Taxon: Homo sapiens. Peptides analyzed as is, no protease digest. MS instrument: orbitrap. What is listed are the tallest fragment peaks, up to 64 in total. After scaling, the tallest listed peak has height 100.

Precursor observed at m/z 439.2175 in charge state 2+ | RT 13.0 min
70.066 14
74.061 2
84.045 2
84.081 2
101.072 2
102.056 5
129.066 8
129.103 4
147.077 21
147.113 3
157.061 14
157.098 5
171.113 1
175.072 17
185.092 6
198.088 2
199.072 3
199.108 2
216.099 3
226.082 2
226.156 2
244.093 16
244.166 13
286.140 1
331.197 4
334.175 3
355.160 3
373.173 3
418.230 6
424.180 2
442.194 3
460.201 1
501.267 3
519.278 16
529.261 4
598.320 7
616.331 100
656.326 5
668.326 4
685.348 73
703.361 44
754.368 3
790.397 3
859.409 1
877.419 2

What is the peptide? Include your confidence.
SSSPTSSPK
ID confidence: confident, 99%

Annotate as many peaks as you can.
y1 +K 147.11 | y2 +P 244.17 | y3 +S 331.20 | y4 +S 418.23 | y5 +T 519.28 | y6 +P 616.33 | y7 +S 703.36 | y8 +S 790.40 | b2 +SS 175.07 | b5 +SPT 460.20 | y1-H2O 129.10 | y2-H2O 226.16 | y5-H2O 501.27 | y6-H2O 598.32 | y7-H2O 685.35 | b2-H2O 157.06 | b3-H2O 244.09 | b5-H2O 442.19 | a2 147.08 | SP-CO internal 157.10 | PT-CO internal 171.11 | SP internal 185.09 | PT internal 199.11 | SPT internal 286.14 | SSPT internal 373.17 | imm(P) 70.07 | imm(T) 74.06 | imm(K-NH3) 84.08